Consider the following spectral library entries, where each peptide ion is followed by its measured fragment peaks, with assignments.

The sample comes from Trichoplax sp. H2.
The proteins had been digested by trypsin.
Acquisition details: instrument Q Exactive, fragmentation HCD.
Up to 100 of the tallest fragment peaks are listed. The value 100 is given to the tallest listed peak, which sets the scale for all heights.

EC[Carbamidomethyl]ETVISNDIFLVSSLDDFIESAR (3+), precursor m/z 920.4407
1239.582/100 [y(11)]
952.433/85 [y(8)]
1152.549/52 [y(10)]
462.229/47 [y(4)]
333.187/46 [y(3)]
1338.649/41 [y(12)]
1065.514/40 [y(9)]
722.379/39 [y(6)]
837.410/39 [y(7)]
601.227/38 [b(5)-H2O]
583.216/30
484.148/30
732.322/27 [b(6)]
619.237/26 [b(5)]
502.158/25 [b(4)-H2O]
317.108/25 [internal SND]
1048.417/24 [b(9)]
575.310/23 [y(5)]
272.068/23 [b(2)-H2O]
1161.513/22 [b(10)]
261.159/20 [internal IF]
714.311/17 [b(6)-H2O]
690.346/17
233.164/17 [internal IF-CO]
1598.797/15 [y(14)]
581.258/15
430.194/14 [internal ISND]
290.079/14 [b(2)]
655.294/12
654.789/12
1451.743/12 [y(13)]
1143.493/12 [b(10)-H2O]
201.123/12 [internal TV]
246.155/12 [y(2)]
373.117/11
1309.574/11 [b(11) M+1]
524.714/10
401.112/10 [b(3)-H2O]
560.233/10
1308.576/10 [b(11)]
419.120/9 [b(3)]
789.416/9
673.318/8
244.074/8
577.259/8
1221.535/6
282.180/5
520.170/5 [b(4)]
1222.577/5
1030.409/5 [b(9)-H2O]
891.473/5
343.160/4 [internal NDI]
444.219/4 [y(4)-H2O]
902.500/4
1134.545/4 [y(10)-H2O]
549.260/4
213.160/4 [internal VI]
672.331/4
1203.563/3
801.347/3 [b(7)-H2O]
934.427/3 [y(8)-H2O]
1290.545/3
1173.624/3
229.118/3 [internal DI]
1013.391/3
472.187/3
2826.325/3
344.143/3 [internal LDD]
559.245/3
518.203/3
772.382/3
446.237/3
711.339/3
515.289/3
447.254/3
1125.472/3
1273.548/3
555.221/3
646.277/3
575.234/3
794.415/3
2068.089/3
199.071/3
230.076/3 [internal ND]
391.128/3 [a(3)]
243.132/2 [internal IE]
443.252/2 [internal ETVI]
491.211/2 [internal LDDF]
277.116/2
403.181/2 [internal SSLD]
1435.666/2
754.365/2
486.204/2
310.102/2
381.175/2
1070.023/2
620.228/2
771.396/2
687.300/2
328.113/2
Reliability: 0.99

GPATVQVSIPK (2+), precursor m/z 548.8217
86.097/100 [immonium L/I]
207.112/96
244.165/90 [y(2)]
155.081/85 [b(2)]
127.087/76 [a(2)]
129.102/63 [y(1)-H2O]
246.156/45
235.107/40
84.081/38 [immonium K-NH3]
120.081/35
226.118/34 [b(3)]
136.075/31
475.225/28
871.522/23 [y(8)]
147.112/23 [y(1)]
671.410/23 [y(6)]
173.128/22 [internal TV-CO]
574.295/21
175.119/20
261.972/17
201.123/17 [internal TV]
110.072/17
84.045/17 [immonium Q-NH3]
942.552/15 [y(9)]
87.056/15
770.477/14 [y(7)]
863.244/13
130.086/13 [y(1)-NH3]
101.071/13 [immonium Q]
327.165/13 [b(4)]
226.154/13 [y(2)-H2O]
228.134/12 [internal VQ]
309.155/11 [b(4)-H2O]
88.040/10
169.133/10
214.118/10
410.237/10
543.347/10 [y(5)]
96.755/9
444.280/9 [y(4)]
183.112/9 [internal TV-H2O]
102.055/9
185.165/9
497.206/8
252.134/8
357.249/8 [y(3)]
408.221/8 [b(5)-H2O]
282.145/8
155.117/6
159.076/5
217.063/5
299.170/5 [a(4)]
141.102/5 [internal PA-CO]
283.139/5
361.038/4
198.124/4 [a(3)]
158.092/4
674.297/4
612.378/4
417.247/4
169.097/4 [internal PA]
217.136/4
654.379/4 [y(6)-NH3]
86.092/4
101.108/4 [immonium K]
155.094/4
437.247/4
200.139/4 [internal VQ-CO]
245.094/4
511.301/4 [y(10)-H2O++]
133.043/4
173.091/4 [internal AT]
683.417/4
722.377/3 [b(8)-H2O]
162.090/3
931.488/3
441.212/3
187.107/3 [internal VS]
211.107/3
280.163/3
227.101/3
288.201/3
497.271/3 [internal PATVQ]
629.393/3
104.053/3
318.174/3
520.310/3 [y(10)++]
213.159/3
254.148/3
327.202/3 [y(6)-H2O++]
217.082/3
524.068/3
768.407/3
282.180/3
872.511/3
380.228/3
426.230/3 [b(5)]
199.180/3
531.309/3
784.361/3
Reliability: 0.99

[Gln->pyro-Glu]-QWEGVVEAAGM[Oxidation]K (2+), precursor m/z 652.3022
298.118/100 [b(2)]
136.075/93
721.352/72 [y(7)]
484.182/69 [b(4)]
187.144/64
129.102/50 [y(1)-H2O]
657.355/44 [y(7)-CH4SO]
120.081/43
130.065/42
270.122/36 [a(2)]
622.287/28 [y(6)]
877.447/27 [y(9)]
311.171/27
102.055/27 [immonium E]
1020.438/26
493.244/25 [y(5)]
427.159/25 [b(3)]
551.222/24
96.754/22
276.064/21
410.238/21
133.060/20
173.127/19
555.252/19 [a(5)]
159.091/19 [immonium W]
147.113/19 [y(1)]
280.107/18 [b(2)-H2O]
143.118/17
215.138/17
583.246/16 [b(5)]
240.134/16
429.244/16 [y(5)-CH4SO]
212.102/16
157.096/15
351.169/15 [y(3)]
199.180/15
283.176/15
249.159/14
510.721/14
187.071/14
96.761/12
538.758/9
558.288/9 [y(6)-CH4SO]
557.309/9
130.086/8 [y(1)-NH3]
730.410/8
175.119/8
422.204/8 [y(4)]
813.438/8
201.122/7
287.134/7
650.287/7
300.119/7
157.132/6
286.139/6 [internal EGV]
227.174/6
200.139/6
171.112/6
101.071/6 [immonium Q]
132.080/6
277.154/6
843.497/6
361.178/5 [y(7)++]
129.065/5
503.285/5
836.351/5
442.228/5
217.134/5
365.217/5
294.147/5 [y(2)]
173.092/5
159.077/5
889.462/5
244.093/5
382.245/5
185.128/5
110.071/5
248.068/5
446.193/5
185.091/5
623.279/5
750.392/4
462.142/4
245.131/4
1207.508/4
133.043/4
214.119/4
233.094/4
466.168/4 [b(4)-H2O]
272.173/4
345.163/4
277.118/4 [y(2)-NH3]
258.143/4
114.269/4
259.481/4
213.087/4
92.934/4
264.261/4
183.114/4
127.087/3
Reliability: 0.99

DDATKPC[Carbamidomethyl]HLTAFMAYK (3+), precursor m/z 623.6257
86.097/100 [immonium L/I]
173.128/69
129.102/56 [y(1)-H2O]
517.762/54
120.081/53 [immonium F]
147.112/41 [y(1)]
136.075/37 [immonium Y]
747.406/36
185.165/33
287.098/32
110.071/30 [immonium H]
231.061/29 [b(2)]
201.123/28
846.466/25
423.004/22
185.092/21
130.086/19 [y(1)-NH3]
187.143/19
746.402/18
185.056/18
215.139/17
831.396/16 [y(7)]
175.119/16
737.345/15
199.180/14
485.760/14
221.128/14
213.159/14
101.071/13
157.097/13
850.427/13
203.066/13 [a(2)]
400.180/13
87.056/13
329.145/13
937.453/13
750.348/13
845.465/12
197.128/12
310.175/12 [y(2)]
200.103/12
897.417/11
1034.513/11
372.187/10
970.514/10
200.139/10
454.226/10
96.760/9
249.122/9
814.914/9
280.166/8
748.399/8
944.481/8 [y(8)]
648.336/8
102.055/8
88.040/8 [a(1)]
307.978/8
647.341/7
249.159/5
463.193/5 [b(8)++]
96.753/5
228.134/5
730.356/5 [y(6)]
230.149/5
183.076/5
442.228/4
302.098/4 [b(3)]
127.050/4
316.150/4
260.196/4
240.097/4
133.043/4 [immonium C(cam)]
449.196/4
508.758/4
440.192/4
404.992/4
183.112/4
482.226/4
165.069/4
817.379/4
227.175/4
383.154/4
173.056/4
471.250/4
294.147/4
432.224/4
669.826/3 [y(11)++]
320.161/3 [internal TAF]
628.339/3
437.219/3
387.964/3
288.201/3
925.380/3 [b(8)]
234.122/3
403.143/3 [b(4)]
673.350/3
277.154/3
533.295/3
258.110/3
167.081/3
Reliability: 0.99

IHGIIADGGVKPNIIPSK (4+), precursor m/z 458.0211
331.197/100 [y(3)]
129.102/97 [y(1)-H2O]
387.197/47
251.150/47 [b(2)]
421.256/45 [b(4)]
308.171/45 [b(3)]
136.076/44
147.113/41 [y(1)]
175.119/35
199.181/33
173.128/30
130.086/28 [y(1)-NH3]
234.145/25 [y(2)]
237.123/25
534.339/24 [b(5)]
231.166/19
159.076/19
393.262/17 [a(4)]
768.461/17 [y(7)]
500.280/17
801.493/16
228.134/15
187.071/15
157.133/15
325.186/15 [internal PNI]
651.382/15
185.165/14
500.355/13
504.276/13
253.676/12
492.293/12
197.130/11
166.061/11
226.119/11
555.340/11 [y(11)++]
200.139/11
212.103/10
183.113/10
674.369/10
261.155/10
201.123/10
599.347/10
244.130/10
234.123/10
215.139/10
227.175/9
316.115/9
185.092/9
599.426/9
313.187/9 [y(3)-H2O]
260.196/9
730.458/9
579.803/9
566.368/9
216.135/9 [y(2)-H2O]
327.202/9 [y(6)-H2O++]
438.272/9 [internal PNII]
298.118/9
666.395/8
159.112/8
230.077/8 [internal DGG]
244.165/8
213.160/8
299.171/8
397.185/5
185.128/5
690.360/5
173.056/5
444.286/5 [y(4)]
506.349/5
688.411/5
612.852/4 [y(12)++]
157.097/4 [y(3)-H2O++]
516.333/4 [b(5)-H2O]
270.124/4
331.158/4
387.271/4
471.290/4
141.065/4
525.263/4
525.778/4
779.481/4
183.149/4
629.347/4
728.472/4
453.283/4 [internal KPNI]
392.183/4
218.152/4
172.072/4
130.065/4
229.119/4
203.103/4
593.829/4
171.112/4
195.088/4
235.108/3
290.162/3 [b(3)-H2O]
414.214/3
254.151/3
233.164/3
Reliability: 0.99